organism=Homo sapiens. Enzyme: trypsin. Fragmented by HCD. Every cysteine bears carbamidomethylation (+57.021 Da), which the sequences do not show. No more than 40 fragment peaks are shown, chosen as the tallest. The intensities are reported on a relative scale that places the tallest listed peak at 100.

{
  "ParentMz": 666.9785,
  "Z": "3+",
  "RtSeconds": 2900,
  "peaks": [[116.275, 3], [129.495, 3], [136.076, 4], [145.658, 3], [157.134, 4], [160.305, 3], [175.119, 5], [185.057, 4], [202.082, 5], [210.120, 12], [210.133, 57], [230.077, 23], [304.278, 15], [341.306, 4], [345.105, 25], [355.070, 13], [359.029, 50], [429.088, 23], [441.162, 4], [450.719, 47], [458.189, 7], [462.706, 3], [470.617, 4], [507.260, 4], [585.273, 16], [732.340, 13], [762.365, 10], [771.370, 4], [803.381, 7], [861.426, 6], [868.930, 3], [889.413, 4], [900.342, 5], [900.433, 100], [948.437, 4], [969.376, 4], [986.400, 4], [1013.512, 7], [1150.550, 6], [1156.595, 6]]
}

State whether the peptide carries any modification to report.
Nope.

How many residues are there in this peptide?
Residues: 18.

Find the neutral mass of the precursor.
(m/z − 1.00728) × 3 = 1997.914 Da.

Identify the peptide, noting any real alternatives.
NDDLQEEAALPAFGSHER
Match confidence: 99%
Competing matches: none found

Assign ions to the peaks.
900.433 is y8; 450.719 is y8++; 345.105 is b3; 230.077 is b2; 585.273 is y5; 732.340 is y6; 762.365 is y14-H2O++; 803.381 is y7; 1013.512 is y9; 458.189 is b4; 175.119 is y1; 202.082 is a2; 441.162 is b4-NH3; 771.370 is y14++; 986.400 is b9; 969.376 is b9-NH3; 507.260 is y9++

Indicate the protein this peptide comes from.
Interactor of HORMAD1 protein 1 (IHO1, Q8IYA8), residues 327 to 344.